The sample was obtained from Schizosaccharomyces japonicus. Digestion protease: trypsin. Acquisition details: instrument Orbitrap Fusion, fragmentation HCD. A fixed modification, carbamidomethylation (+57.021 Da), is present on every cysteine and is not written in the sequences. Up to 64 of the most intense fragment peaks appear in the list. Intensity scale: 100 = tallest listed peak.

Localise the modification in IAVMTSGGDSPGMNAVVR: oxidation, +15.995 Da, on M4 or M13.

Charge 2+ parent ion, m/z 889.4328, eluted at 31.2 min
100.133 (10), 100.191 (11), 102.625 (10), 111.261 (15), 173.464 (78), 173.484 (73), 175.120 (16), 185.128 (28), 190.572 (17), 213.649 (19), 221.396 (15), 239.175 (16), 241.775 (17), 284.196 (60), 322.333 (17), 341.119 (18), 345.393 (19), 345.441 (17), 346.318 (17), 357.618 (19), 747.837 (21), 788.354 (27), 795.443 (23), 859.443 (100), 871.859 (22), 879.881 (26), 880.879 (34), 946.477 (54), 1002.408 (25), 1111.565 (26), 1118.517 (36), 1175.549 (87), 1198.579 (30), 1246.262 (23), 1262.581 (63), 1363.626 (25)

IAVMTSGGDSPGM[+15.9949]NAVVR, modified at M13. The evidence from y8 at 859.443, y12 at 1175.549 and y13 at 1262.581 fits M13 and not M4.

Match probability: 0.98
Peak identities: y1 175.120 | y8 859.443 | y9 946.477 | y11 1118.517 | y12 1175.549 | y13 1262.581 | y14 1363.626 | y15^2 747.837 | b2 185.128 | b3 284.196 | y8-CH4SO 795.443 | y13-CH4SO 1198.579